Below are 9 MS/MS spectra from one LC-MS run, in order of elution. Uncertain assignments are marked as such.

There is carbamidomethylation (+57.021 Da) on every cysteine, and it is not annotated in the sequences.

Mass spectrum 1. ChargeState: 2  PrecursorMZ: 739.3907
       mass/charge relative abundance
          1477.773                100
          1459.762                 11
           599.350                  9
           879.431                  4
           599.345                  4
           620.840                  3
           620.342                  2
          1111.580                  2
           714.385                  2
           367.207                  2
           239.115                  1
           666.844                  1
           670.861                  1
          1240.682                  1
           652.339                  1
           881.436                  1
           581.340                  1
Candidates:
- HTKPTQADPQGGIK - 90%
Molecular formula: C63H104N20O21 | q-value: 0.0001 | Source protein: Large ribosomal subunit protein uL24 (rplX, B8H4E5)
Labelled peaks:
precursor	1477.773
y6	599.350
b8	879.431
y12^2 13C	620.840
y12^2	620.342
y11	1111.580
y7	714.385
b3	367.207
b2	239.115
y13^2	670.861

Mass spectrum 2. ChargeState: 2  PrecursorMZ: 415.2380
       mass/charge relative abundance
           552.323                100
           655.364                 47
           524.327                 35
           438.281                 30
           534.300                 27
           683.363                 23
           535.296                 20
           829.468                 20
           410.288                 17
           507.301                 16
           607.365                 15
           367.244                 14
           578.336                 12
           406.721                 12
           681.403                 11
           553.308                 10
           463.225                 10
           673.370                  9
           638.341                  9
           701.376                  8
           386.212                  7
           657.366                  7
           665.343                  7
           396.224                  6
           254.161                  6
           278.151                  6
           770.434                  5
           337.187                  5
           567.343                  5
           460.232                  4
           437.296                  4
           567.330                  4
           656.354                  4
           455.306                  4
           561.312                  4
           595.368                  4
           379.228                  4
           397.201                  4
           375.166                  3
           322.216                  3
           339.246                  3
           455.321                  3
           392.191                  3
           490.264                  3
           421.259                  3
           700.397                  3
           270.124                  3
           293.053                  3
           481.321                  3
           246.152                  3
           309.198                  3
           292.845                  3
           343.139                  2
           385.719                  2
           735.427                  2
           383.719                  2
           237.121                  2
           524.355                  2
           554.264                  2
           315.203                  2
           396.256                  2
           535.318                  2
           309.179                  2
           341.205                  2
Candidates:
- RPLANMK - 99%
Molecular formula: C35H64N12O9S | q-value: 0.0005 | Source protein: Multicopper oxidase PcoA (CCNA_01015, A0A0H3C598)
Labelled peaks:
b5	552.323
a6	655.364
a5	524.327
b4	438.281
b6	683.363
b5-17	535.296
precursor	829.468
a4	410.288
b3	367.244
precursor-17^2	406.721
y4	463.225
y6	673.370
b6-18	665.343
internal PLAN	396.224
b2	254.161
y2	278.151
y6^2	337.187
y3-17	375.166
a3	339.246
y3	392.191
b4-17	421.259

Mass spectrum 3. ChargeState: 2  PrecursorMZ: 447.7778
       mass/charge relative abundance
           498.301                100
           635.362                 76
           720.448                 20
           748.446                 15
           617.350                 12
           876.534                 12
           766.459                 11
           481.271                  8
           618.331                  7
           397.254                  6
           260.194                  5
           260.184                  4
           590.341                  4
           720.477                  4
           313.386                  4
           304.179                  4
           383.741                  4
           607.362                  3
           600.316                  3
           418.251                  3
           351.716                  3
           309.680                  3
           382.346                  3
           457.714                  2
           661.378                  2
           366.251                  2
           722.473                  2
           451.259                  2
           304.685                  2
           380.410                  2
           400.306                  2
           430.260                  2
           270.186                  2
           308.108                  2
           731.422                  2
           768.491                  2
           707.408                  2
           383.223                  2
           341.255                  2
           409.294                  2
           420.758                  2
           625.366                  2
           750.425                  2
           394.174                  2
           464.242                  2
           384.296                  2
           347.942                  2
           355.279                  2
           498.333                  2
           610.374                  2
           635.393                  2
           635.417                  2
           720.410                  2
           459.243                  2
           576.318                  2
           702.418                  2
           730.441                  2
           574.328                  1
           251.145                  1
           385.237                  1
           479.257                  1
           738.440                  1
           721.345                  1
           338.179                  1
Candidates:
- RLLDHIK - 80%
- RLLDHLK - 20%
Labelled peaks (top candidate):
b4	498.301
b5	635.362
y6-18	720.448
b6	748.446
b5-18	617.350
b4-17	481.271
b5-17	618.331
y3	397.254
y2	260.194
y5-18^2	304.179
y5-18	607.362
b3-17	366.251
b2	270.186
b6-17	731.422
y5	625.366
a3	355.279
b6-18	730.441
internal LLDH	479.257
y6	738.440

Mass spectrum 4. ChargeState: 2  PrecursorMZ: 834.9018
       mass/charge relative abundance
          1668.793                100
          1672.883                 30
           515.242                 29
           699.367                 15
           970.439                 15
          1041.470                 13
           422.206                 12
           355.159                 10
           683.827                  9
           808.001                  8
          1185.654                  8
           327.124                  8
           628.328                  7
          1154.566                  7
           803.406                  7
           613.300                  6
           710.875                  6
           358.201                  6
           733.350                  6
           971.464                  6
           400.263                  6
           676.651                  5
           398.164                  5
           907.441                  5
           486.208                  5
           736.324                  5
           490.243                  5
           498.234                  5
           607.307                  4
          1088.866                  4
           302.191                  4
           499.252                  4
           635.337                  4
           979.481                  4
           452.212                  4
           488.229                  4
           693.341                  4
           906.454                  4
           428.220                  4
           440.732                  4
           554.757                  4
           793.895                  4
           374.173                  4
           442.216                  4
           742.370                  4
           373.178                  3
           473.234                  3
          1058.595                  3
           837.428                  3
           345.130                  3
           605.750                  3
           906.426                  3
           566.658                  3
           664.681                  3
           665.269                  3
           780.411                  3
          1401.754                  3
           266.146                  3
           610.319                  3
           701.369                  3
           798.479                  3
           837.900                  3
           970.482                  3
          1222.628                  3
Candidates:
- DAVSAALAPHAQDGM[Oxidation]AK - 90%
Molecular formula: C69H113N21O25S | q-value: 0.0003 | Source protein: Methyltransferase (CCNA_03610, A0A0H3CDJ7)
Labelled peaks:
precursor	1668.793
b6	515.242
b8	699.367
y9	970.439
y10	1041.470
y4	422.206
b4-18	355.159
y14-17^2	683.827
b7	628.328
y11	1154.566
y12^2	613.300
y15-17^2	733.350
y7	736.324
b4	373.178
y5-64	473.234
b7-18	610.319

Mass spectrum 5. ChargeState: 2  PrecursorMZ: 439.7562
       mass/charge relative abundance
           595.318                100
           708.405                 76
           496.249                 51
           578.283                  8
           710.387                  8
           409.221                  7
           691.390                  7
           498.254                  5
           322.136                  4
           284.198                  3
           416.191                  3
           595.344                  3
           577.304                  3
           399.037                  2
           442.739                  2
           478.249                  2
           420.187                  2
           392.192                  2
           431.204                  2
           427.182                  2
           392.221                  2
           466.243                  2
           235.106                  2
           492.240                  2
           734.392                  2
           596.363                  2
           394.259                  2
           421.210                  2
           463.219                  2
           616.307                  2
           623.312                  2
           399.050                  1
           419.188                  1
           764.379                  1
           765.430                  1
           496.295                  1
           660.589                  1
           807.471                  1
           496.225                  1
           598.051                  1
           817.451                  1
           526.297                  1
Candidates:
- LGLPPPER - 75%
- other - 25%
Labelled peaks:
y5	595.318
y6	708.405
y5-17	578.283
y6-17	691.390
b3	284.198
y5-18	577.304
internal PPPE	421.210
y7	765.430

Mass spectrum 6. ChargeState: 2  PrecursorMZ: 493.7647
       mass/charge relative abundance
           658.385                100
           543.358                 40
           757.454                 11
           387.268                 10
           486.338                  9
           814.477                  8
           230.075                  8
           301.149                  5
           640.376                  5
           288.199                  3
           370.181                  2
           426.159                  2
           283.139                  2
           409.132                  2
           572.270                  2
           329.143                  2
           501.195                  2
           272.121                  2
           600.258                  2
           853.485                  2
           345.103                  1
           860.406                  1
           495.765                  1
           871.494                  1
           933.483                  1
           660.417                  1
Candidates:
- DGGVDGVVIR - 99%
Molecular formula: C41H71N13O15 | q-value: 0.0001 | Source protein: UDP-N-acetylenolpyruvoylglucosamine reductase (murB, B8H085)
Labelled peaks:
y6	658.385
y5	543.358
y7	757.454
y3	387.268
y4	486.338
y8	814.477
b3	230.075
a4	301.149
y6-18	640.376
y2	288.199
b5-18	426.159
b4	329.143
b6	501.195
internal GVD	272.121
b7	600.258
y9-18	853.485
y9	871.494

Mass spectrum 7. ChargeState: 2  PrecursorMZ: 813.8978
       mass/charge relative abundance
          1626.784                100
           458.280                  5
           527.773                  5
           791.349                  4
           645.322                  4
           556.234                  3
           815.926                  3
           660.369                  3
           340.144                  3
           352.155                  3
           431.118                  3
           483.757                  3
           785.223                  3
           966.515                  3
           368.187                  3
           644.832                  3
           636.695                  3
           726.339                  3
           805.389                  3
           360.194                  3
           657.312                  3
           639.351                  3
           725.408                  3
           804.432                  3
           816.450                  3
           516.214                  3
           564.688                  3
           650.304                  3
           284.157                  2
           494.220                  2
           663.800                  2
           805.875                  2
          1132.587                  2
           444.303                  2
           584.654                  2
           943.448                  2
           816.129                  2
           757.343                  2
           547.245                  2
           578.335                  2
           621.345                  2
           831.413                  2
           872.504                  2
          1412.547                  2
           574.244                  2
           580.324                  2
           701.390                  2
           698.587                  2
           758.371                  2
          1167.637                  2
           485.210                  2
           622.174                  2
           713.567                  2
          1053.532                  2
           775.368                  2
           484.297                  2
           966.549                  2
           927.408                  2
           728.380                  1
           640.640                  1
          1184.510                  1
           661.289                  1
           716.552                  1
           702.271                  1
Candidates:
- [Gln->pyro-Glu]-QLDAYSGHADAAGLVR - 90%
Molecular formula: C70H107N21O24 | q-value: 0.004 | Source protein: Metallo-beta-lactamase protein (CCNA_00854, A0A0H3C7Z2)
Labelled peaks:
precursor	1626.784
b5-18	556.234
b3	340.144
y10^2	483.757
y10	966.515
precursor-17^2	805.389
b5	574.244
y7	701.390
y15^2	758.371
y11	1053.532
b6	661.289

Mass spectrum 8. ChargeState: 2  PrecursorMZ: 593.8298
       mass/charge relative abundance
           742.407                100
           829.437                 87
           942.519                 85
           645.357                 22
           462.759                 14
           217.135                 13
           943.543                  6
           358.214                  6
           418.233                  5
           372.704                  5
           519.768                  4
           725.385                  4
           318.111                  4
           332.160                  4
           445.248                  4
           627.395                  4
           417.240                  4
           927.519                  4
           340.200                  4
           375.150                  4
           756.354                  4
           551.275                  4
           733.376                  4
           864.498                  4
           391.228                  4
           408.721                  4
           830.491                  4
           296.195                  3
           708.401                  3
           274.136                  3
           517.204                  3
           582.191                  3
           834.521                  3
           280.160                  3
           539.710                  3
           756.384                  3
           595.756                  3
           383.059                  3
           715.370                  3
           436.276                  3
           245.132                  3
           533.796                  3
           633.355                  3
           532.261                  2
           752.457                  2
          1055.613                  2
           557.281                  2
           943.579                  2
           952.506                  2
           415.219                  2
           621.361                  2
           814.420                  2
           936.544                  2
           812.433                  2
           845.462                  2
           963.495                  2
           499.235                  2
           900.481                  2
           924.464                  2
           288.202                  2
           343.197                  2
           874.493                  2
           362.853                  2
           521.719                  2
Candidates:
- MILSPLDLER - 99%
Molecular formula: C52H91N13O16S | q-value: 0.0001 | Source protein: Pyridine nucleotide-disulfide oxidoreductase domain-containing protein 2 (CCNA_03221, A0A0H3CEC1)
Labelled peaks:
y6	742.407
y7	829.437
y8	942.519
y5	645.357
y8-18^2	462.759
a2	217.135
b3	358.214
y6-17	725.385
b4	445.248
y3	417.240
b3-18	340.200
b2	245.132
y9	1055.613
y7^2	415.219

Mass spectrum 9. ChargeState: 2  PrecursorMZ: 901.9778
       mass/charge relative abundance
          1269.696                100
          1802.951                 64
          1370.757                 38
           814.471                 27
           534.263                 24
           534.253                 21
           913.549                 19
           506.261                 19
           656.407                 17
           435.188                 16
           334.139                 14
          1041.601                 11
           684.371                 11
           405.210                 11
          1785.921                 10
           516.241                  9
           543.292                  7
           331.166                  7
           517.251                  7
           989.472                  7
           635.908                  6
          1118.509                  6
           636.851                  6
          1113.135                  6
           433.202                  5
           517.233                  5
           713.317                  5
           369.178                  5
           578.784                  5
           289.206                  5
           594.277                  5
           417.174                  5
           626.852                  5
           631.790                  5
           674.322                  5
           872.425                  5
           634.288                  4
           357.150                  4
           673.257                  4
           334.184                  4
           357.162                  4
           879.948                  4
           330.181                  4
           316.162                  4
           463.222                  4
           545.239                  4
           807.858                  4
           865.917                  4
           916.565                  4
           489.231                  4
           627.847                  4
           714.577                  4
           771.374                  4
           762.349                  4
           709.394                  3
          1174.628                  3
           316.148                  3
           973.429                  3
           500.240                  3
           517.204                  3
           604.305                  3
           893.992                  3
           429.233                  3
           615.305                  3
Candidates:
- FADVTPMQVSAPIASLR - 90%
Molecular formula: C80H131N21O24S | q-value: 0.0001 | Source protein: NlpC/P60 family protein (CCNA_03031, A0A0H3CC60)
Labelled peaks:
y12	1269.696
precursor	1802.951
y13	1370.757
y8	814.471
b5	534.253
y9	913.549
a5	506.261
y6	656.407
b3	334.139
y10	1041.601
a4	405.210
b5-18	516.241
b9	989.472
b4	433.202
b7	762.349
internal DVT	316.148

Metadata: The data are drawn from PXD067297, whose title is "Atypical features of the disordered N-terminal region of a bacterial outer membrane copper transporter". The biological material was derived from Caulobacter vibrioides NA1000. The sample: strain: NA1000; medium: PYE. The proteins were cleaved with trypsin. The spectra were recorded on timsTOF Pro.